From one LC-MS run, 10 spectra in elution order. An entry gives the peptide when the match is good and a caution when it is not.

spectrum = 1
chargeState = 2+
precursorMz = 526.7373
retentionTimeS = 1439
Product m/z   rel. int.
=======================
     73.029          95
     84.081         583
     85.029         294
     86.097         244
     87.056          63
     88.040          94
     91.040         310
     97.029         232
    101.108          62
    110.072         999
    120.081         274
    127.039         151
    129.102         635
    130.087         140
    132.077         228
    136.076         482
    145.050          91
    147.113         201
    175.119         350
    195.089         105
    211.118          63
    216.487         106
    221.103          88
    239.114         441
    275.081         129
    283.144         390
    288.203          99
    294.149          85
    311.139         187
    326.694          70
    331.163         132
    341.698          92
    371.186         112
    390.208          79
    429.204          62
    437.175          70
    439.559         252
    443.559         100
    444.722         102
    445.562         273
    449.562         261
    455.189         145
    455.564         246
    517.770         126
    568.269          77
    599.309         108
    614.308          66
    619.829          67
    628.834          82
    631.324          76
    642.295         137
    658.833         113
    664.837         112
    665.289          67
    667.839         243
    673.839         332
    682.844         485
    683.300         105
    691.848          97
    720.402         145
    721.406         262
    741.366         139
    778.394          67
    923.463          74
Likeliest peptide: NC(+57.02)FSHLM(+15.99)K
Confidence: 0.99
Other possibilities: nothing close
Explained peaks: imm(K-NH3) = 84.081, imm(L/I) = 86.097, a1 = 87.056, imm(K) = 101.108, imm(H) = 110.072, imm(F) = 120.081, y1-H2O = 129.102, y1-NH3 = 130.087, y1 = 147.113, b2 = 275.081, y2 = 294.149, y3-NH3 = 390.208, y5 = 631.324, y6 = 778.394

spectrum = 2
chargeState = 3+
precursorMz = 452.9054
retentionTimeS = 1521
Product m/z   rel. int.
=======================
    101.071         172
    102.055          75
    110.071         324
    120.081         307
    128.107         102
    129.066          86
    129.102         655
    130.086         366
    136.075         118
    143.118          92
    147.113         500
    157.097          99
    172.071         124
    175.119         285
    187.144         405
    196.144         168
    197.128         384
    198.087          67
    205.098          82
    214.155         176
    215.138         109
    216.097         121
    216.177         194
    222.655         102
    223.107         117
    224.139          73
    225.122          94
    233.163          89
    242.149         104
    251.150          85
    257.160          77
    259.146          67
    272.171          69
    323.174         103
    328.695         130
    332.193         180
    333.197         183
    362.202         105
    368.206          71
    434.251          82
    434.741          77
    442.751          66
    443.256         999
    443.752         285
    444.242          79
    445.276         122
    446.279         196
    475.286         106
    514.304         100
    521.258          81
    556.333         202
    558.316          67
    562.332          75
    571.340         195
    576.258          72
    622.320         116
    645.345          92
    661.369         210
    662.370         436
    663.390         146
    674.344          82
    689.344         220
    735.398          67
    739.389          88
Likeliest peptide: TTLHFDQPNRK
Confidence: 0.90
Other possibilities: nothing close
Explained peaks: imm(Q) = 101.071, imm(H) = 110.071, imm(F) = 120.081, y1-H2O = 129.102, y1-NH3 = 130.086, y1 = 147.113, y4 = 514.304, y8++ = 521.258, y6-H2O = 739.389

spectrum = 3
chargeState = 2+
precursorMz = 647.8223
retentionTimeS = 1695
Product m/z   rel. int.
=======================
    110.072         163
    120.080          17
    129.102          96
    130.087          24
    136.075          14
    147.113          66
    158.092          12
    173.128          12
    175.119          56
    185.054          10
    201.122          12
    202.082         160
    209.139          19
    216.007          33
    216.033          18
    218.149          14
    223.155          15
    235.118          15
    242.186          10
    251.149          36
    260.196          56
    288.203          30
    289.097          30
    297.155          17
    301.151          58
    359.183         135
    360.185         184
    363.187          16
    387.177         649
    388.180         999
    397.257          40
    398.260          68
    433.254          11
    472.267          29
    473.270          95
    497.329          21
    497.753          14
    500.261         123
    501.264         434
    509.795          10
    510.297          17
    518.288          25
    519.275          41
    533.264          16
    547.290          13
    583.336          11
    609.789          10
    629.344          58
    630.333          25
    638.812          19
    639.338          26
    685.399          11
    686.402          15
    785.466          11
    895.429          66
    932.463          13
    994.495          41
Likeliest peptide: SNVVGGRFDTDK
Confidence: 0.90
Other possibilities: nothing close
Explained peaks: imm(F) = 120.080, y1-H2O = 129.102, y1-NH3 = 130.087, y1 = 147.113, b2-NH3 = 185.054, b2 = 202.082, b3 = 301.151, y3 = 363.187, y9++ = 497.753, y10++ = 547.290, parent-H2O++ = 638.812, y8 = 895.429, b9 = 932.463, y9 = 994.495

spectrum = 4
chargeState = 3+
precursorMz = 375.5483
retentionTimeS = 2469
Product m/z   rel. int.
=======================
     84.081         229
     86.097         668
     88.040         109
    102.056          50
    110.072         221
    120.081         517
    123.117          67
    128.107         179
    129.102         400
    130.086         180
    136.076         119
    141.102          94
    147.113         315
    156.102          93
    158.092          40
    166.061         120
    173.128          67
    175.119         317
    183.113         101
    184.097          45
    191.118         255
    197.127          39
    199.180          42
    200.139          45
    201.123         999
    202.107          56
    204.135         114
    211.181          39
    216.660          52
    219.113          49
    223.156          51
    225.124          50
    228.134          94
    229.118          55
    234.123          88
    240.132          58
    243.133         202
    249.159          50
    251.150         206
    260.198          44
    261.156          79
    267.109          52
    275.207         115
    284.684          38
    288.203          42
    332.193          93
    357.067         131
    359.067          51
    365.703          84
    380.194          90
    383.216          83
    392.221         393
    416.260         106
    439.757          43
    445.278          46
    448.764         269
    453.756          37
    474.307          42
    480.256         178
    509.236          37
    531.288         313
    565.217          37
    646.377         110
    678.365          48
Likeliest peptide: DIIHELEKK
Confidence: 0.99
Other possibilities: nothing close
Explained peaks: imm(K-NH3) = 84.081, imm(L/I) = 86.097, a1 = 88.040, imm(E) = 102.056, imm(H) = 110.072, y1-H2O = 129.102, y1-NH3 = 130.086, y1 = 147.113, a2 = 201.123, int(IH-CO) = 223.156, int(EL-H2O) = 225.124, b2 = 229.118, b4++ = 240.132, int(EL) = 243.133, int(IH) = 251.150, int(HE) = 267.109, y2 = 275.207, int(IHE) = 380.194, y6-H2O++ = 383.216, y6++ = 392.221, y7-H2O++ = 439.757, y7++ = 448.764, int(HELE) = 509.236, y5 = 646.377

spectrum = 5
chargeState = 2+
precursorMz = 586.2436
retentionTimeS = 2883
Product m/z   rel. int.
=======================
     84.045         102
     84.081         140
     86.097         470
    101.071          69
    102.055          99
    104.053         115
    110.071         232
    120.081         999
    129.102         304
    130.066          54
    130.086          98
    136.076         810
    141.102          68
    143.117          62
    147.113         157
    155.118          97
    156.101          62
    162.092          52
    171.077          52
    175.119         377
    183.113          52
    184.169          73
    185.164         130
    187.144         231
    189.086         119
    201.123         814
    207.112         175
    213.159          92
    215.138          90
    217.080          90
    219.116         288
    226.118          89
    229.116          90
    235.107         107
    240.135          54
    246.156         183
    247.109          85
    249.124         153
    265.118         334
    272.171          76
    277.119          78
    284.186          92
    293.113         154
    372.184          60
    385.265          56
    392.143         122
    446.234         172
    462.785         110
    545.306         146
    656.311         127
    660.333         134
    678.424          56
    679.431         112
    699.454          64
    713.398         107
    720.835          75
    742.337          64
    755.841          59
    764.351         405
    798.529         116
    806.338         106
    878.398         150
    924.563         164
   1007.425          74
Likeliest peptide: FSMGYYM(+15.99)EK
Confidence: 0.85
Other possibilities: nothing close
Explained peaks: imm(E-H2O) = 84.045, imm(K-NH3) = 84.081, imm(E) = 102.055, imm(M) = 104.053, imm(F) = 120.081, y1-H2O = 129.102, y1-NH3 = 130.086, imm(Y) = 136.076, y1 = 147.113, a2 = 207.112, b2 = 235.107, y6-CH4SO = 742.337, y6 = 806.338

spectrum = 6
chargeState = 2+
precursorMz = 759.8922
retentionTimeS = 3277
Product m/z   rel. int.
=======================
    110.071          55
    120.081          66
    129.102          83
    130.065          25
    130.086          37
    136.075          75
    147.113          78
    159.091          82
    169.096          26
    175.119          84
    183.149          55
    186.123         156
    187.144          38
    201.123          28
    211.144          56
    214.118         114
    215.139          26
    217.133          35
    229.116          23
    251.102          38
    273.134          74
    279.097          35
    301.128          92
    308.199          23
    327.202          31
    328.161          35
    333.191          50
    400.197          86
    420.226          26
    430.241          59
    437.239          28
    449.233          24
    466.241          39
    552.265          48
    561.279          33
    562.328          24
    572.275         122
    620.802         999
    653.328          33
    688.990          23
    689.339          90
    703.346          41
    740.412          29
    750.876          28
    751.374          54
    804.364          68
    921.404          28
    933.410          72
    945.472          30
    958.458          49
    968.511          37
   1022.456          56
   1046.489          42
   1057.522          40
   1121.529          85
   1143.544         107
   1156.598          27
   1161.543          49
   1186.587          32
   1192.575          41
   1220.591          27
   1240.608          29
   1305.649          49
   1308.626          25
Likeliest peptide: not identified
Part of the spectrum fits: YDPPLEDGAMPSAR/2 at m/z 759.85, with y1 = 175.119, b2 = 279.097, y3 = 333.191, y4 = 430.241, y5 = 561.279, y7 = 689.339, y8 = 804.364, y9 = 933.410, y10 = 1046.489, y11 = 1143.544

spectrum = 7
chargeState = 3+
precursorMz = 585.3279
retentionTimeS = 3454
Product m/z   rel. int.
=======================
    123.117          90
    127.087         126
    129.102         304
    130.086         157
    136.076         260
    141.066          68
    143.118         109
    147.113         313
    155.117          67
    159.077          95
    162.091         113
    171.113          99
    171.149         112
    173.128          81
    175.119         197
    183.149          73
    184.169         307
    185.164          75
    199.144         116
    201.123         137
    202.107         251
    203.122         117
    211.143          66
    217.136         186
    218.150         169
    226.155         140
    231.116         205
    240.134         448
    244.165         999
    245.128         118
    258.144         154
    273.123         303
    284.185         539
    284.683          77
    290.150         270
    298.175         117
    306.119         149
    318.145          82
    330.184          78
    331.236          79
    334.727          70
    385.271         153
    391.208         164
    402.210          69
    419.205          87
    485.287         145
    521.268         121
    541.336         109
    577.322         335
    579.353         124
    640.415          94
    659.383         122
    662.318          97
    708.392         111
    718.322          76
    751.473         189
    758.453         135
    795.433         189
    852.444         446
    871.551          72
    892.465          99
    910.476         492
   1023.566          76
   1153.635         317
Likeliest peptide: GTVVMIPTFALHKDPK
Confidence: 0.90
Other possibilities: nothing close
Explained peaks: y1-H2O = 129.102, y1-NH3 = 130.086, b2-H2O = 141.066, y1 = 147.113, b2 = 159.077, y2-H2O = 226.155, b3-H2O = 240.134, y2 = 244.165, b3 = 258.144, int(VVM) = 330.184, y10++ = 577.322, b15-H2O++ = 795.433, y10 = 1153.635

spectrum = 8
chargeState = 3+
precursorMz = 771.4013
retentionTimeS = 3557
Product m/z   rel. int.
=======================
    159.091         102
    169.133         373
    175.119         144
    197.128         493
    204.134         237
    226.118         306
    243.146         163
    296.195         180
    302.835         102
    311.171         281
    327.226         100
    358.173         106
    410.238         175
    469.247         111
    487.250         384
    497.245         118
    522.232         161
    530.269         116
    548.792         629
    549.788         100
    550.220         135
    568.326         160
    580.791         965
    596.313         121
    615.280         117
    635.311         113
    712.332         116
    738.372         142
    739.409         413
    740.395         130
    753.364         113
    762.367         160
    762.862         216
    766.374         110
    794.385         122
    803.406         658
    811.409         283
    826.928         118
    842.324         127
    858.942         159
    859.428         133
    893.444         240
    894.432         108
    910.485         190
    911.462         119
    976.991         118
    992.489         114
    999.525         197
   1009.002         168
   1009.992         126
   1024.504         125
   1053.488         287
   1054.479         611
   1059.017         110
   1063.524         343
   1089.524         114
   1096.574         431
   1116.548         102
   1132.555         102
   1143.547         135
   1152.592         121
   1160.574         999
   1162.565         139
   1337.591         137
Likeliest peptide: VPVNWSQVNKPPYPALGGNM(+15.99)K
Confidence: 0.99
Other possibilities: nothing close
Explained peaks: imm(W) = 159.091, a2 = 169.133, b2 = 197.128, int(NK) = 243.146, b3 = 296.195, int(PVN) = 311.171, int(PPY) = 358.173, b4 = 410.238, y5 = 522.232, y11-CH4SO++ = 548.792, a5 = 568.326, y11++ = 580.791, b5 = 596.313, y6 = 635.311, y20+++ = 738.372, y8-CH4SO = 739.409, b7-NH3 = 794.385, y8 = 803.406, b7 = 811.409, y16++ = 858.942, b8-NH3 = 893.444, b8 = 910.485, y10-CH4SO = 999.525, y18++ = 1009.002, b9 = 1024.504, y10 = 1063.524, y11-CH4SO = 1096.574, y11-NH3 = 1143.547, y11 = 1160.574

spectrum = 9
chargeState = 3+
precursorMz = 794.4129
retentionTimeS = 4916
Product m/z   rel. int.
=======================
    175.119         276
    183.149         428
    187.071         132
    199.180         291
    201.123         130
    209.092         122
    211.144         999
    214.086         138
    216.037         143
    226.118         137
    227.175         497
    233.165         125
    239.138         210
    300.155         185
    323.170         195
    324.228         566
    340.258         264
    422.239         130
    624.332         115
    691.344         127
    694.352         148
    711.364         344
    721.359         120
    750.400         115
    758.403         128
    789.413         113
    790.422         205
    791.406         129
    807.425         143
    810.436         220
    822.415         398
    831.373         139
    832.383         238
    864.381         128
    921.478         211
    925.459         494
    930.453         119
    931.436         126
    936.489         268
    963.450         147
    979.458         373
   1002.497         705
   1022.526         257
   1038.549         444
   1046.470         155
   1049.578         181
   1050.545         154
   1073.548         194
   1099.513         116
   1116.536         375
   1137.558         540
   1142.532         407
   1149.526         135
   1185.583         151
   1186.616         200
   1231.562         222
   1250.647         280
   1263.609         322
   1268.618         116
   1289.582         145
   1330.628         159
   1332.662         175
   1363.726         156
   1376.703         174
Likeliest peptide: NKPPSPPAFIFM(+15.99)IDVSYSNIK
Confidence: 0.90
Other possibilities: nothing close
Explained peaks: b2-NH3 = 226.118, b3-NH3 = 323.170, y5 = 624.332, y6-NH3 = 694.352, y6 = 711.364, b8 = 789.413, y7 = 810.436, y8 = 925.459, b9 = 936.489, y9 = 1038.549, b10 = 1049.578, y10 = 1185.583, y11 = 1332.662

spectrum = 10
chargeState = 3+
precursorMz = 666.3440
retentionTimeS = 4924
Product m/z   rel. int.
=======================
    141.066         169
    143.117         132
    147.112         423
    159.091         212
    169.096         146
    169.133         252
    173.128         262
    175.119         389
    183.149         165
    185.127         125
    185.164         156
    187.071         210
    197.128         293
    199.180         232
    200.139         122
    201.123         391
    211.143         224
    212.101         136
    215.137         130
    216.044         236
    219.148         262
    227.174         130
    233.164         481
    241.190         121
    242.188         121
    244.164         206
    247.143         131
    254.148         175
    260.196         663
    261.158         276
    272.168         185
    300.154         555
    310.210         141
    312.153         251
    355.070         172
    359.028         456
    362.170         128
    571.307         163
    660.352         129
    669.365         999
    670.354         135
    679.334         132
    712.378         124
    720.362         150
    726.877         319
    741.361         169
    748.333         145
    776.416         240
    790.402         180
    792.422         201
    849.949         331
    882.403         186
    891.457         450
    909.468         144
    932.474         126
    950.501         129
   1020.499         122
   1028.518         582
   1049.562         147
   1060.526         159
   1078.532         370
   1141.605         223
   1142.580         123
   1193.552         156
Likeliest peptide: VPAFYYVPQANDC(+57.02)LVLK
Confidence: 0.90
Other possibilities: nothing close
Explained peaks: y1 = 147.112, a2 = 169.133, b2 = 197.128, y2-H2O = 242.188, y2 = 260.196, b6 = 741.361

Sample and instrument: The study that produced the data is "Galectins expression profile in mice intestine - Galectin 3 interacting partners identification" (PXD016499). Organism(s): Mus musculus. Conditions of this sample: strain: C57BL/6; material: jejunum enterocytes. Protease: trypsin. These are HCD spectra.